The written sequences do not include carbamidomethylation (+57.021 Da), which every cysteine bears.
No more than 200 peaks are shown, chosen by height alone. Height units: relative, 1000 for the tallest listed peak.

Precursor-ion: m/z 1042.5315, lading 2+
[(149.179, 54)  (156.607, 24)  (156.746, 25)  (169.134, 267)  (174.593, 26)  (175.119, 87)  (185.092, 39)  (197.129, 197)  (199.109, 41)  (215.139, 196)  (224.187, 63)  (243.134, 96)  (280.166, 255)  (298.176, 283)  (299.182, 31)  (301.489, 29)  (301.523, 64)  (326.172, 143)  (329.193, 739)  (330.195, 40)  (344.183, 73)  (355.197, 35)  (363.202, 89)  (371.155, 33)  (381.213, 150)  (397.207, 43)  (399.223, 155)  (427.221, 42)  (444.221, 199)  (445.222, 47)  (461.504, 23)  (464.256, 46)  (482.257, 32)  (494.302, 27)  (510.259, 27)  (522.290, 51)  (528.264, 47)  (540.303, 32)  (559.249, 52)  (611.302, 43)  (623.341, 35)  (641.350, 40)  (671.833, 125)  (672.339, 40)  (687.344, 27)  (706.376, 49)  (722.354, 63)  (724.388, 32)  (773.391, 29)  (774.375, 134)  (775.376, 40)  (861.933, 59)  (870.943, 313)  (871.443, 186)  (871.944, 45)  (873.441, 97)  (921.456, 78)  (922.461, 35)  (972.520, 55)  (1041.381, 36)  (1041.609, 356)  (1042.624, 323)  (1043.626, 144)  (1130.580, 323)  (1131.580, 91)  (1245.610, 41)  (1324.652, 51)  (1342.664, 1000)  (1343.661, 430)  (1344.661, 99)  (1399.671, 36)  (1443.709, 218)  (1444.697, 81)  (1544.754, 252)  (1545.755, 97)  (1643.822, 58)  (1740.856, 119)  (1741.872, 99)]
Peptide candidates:
* EITPVTTPDGTVVSKDDGPR	confident, 99%
PTMs: none; Formula: C88H146N24O34; Theoretical neutral mass: 2083.0433 Da; Precursor mass error: +2.5 ppm; Bonds covered: 16 of 19; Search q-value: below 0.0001; Protein match: Acetyl-CoA C-acetyltransferase (OGH68_14165, A0ABY6I6G3); Organism: Streptomyces peucetius; Neutral mass: 2083.048 Da
Peak labels:
169.134	PV-CO internal
175.119	y1
197.129	PV internal
199.109	TP internal
215.139	a2
243.134	b2
280.166	TPV-H2O internal
298.176	TPV internal
299.182	TPV internal M+1
326.172	b3-H2O
329.193	y3
330.195	y3 M+1
344.183	b3
371.155	TPDG internal
399.223	TPVT internal
444.221	y4
445.222	y4 M+1
522.290	b5-H2O
540.303	b5
559.249	y5
611.302	PVTTPD internal
623.341	b6-H2O
641.350	b6
671.833	y13++
672.339	y13++ M+1
687.344	y6
722.354	y14++
724.388	b7-H2O
774.375	y7
775.376	y7 M+1
861.933	y17-H2O++
870.943	y17++
871.443	y17++ M+1
871.944	y17++ M+2
873.441	y8
921.456	y18++
972.520	y9
1130.580	y11
1131.580	y11 M+1
1245.610	y12
1324.652	y13-H2O
1342.664	y13
1343.661	y13 M+1
1344.661	y13 M+2
1443.709	y14
1544.754	y15
1545.755	y15 M+1
1643.822	y16

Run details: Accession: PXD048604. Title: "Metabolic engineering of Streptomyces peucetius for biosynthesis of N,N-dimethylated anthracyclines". Sample from Streptomyces peucetius subsp. caesius. Cleaved with trypsin. Spectra were acquired by HCD fragmentation; the instrument was Q Exactive HF.